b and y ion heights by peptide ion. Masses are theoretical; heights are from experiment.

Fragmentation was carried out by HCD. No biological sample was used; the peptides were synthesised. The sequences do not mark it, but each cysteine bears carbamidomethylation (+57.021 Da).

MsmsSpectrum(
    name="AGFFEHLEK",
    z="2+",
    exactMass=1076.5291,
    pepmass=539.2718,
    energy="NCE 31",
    mass_to_charge=np.array([129.066, 147.113, 276.134, 276.155, 389.239, 401.708, 423.203, 475.243, 503.753, 526.298, 552.245, 655.341, 689.304, 802.409, 931.431, 949.478, 1006.499]),
    intensity=np.array([100, 190, 150, 70, 160, 180, 10, 390, 390, 340, 10, 470, 80, 999, 100, 180, 150]),
    ann=["b2", "y1", "b3", "y2", "y3", "y6²⁺", "b4", "y7²⁺", "y8²⁺", "y4", "b5", "y5", "b6", "y6", "b8", "y7", "y8"]
)

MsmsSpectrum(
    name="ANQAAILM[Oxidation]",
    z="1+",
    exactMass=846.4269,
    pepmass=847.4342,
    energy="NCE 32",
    mass_to_charge=np.array([166.053, 186.087, 279.137, 314.146, 385.183, 392.221, 456.220, 463.258, 569.304]),
    intensity=np.array([619, 150, 779, 649, 809, 200, 999, 130, 440]),
    ann=["y1", "b2", "y2", "b3", "b4", "y3", "b5", "y4", "b6"]
)

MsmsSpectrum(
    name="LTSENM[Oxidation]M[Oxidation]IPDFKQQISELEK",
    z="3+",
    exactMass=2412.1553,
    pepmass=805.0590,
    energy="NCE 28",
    mass_to_charge=np.array([147.113, 215.139, 276.155, 389.239, 431.214, 518.282, 551.809, 605.314, 625.343, 682.856, 718.398, 731.383, 787.925, 839.327, 846.457, 861.443, 934.960, 952.411, 974.515, 991.982, 1056.503, 1100.019, 1102.610, 1150.543, 1164.491, 1249.679, 1461.758]),
    intensity=np.array([50, 270, 50, 60, 20, 30, 60, 130, 350, 50, 90, 999, 110, 40, 80, 110, 110, 70, 150, 180, 80, 460, 40, 120, 30, 50, 160]),
    ann=["y1", "b2", "y2", "y3", "b4", "y4", "y9²⁺", "y5", "y10²⁺", "y11²⁺", "y6", "y12²⁺", "y13²⁺", "b7", "y7", "y14²⁺", "y15²⁺", "b8", "y8", "y16²⁺", "y17²⁺", "y18²⁺", "y9", "y19²⁺", "b10", "y10", "y12"]
)

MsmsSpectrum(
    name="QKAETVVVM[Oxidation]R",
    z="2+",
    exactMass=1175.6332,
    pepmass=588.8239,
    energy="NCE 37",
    mass_to_charge=np.array([175.119, 257.161, 310.183, 322.154, 328.198, 421.223, 520.291, 524.795, 619.360, 720.407, 849.450, 920.487]),
    intensity=np.array([466, 100, 166, 133, 266, 300, 533, 166, 400, 666, 500, 999]),
    ann=["y1", "b2", "y5²⁺", "y2", "b3", "y3", "y4", "y9²⁺", "y5", "y6", "y7", "y8"]
)

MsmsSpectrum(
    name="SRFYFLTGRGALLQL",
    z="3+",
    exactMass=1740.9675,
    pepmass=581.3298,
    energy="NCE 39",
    mass_to_charge=np.array([132.102, 244.140, 260.160, 391.209, 554.272, 564.801, 593.312, 628.830, 676.390, 685.372, 701.341, 741.914, 805.944, 814.425, 915.472, 928.557, 972.494, 1256.653, 1369.738]),
    intensity=np.array([467, 119, 65, 33, 98, 141, 109, 619, 43, 999, 152, 271, 119, 87, 33, 22, 22, 33, 33]),
    ann=["y1", "b2", "y2", "b3", "b4", "b9²⁺", "b10²⁺", "b11²⁺", "y12²⁺", "b12²⁺", "b5", "b13²⁺", "b14²⁺", "b6", "b7", "y9", "b8", "b11", "b12"]
)

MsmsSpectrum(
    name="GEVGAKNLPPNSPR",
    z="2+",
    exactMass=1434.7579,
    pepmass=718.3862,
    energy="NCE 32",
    mass_to_charge=np.array([175.119, 187.071, 272.172, 286.140, 343.161, 414.198, 511.791, 547.309, 570.299, 575.820, 625.354, 656.336, 667.352, 769.420, 780.436, 894.479, 1022.574, 1093.611, 1150.633]),
    intensity=np.array([27, 108, 67, 27, 27, 81, 81, 40, 95, 67, 216, 95, 999, 189, 230, 419, 175, 40, 122]),
    ann=["y1", "b2", "y2", "b3", "b4", "b5", "y9²⁺", "y10²⁺", "y5", "y11²⁺", "y12²⁺", "b7", "y6", "b8", "y7", "y8", "y9", "y10", "y11"]
)

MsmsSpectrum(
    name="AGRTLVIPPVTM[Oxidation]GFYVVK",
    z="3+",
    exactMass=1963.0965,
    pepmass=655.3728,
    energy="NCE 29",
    mass_to_charge=np.array([147.113, 246.181, 345.250, 356.229, 404.756, 453.282, 480.747, 499.299, 502.816, 508.313, 578.807, 598.367, 627.334, 711.451, 859.438, 960.486, 1004.625, 1059.554, 1156.607, 1253.660]),
    intensity=np.array([70, 60, 10, 30, 180, 60, 40, 30, 20, 20, 60, 290, 879, 999, 40, 120, 40, 40, 160, 90]),
    ann=["y1", "y2", "y3", "b7²⁺", "b8²⁺", "b9²⁺", "y8²⁺", "b5", "b10²⁺", "y4", "y10²⁺", "b6", "y11²⁺", "b7", "y7", "y8", "b10", "y9", "y10", "y11"]
)

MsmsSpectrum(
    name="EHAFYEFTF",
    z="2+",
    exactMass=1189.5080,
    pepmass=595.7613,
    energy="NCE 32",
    mass_to_charge=np.array([166.086, 267.109, 267.134, 338.146, 389.164, 485.214, 513.222, 648.278, 777.320, 924.389, 1025.436]),
    intensity=np.array([999, 310, 629, 440, 10, 320, 20, 340, 909, 390, 70]),
    ann=["y1", "b2", "y2", "b3", "b6²⁺", "b4", "b8²⁺", "b5", "b6", "b7", "b8"]
)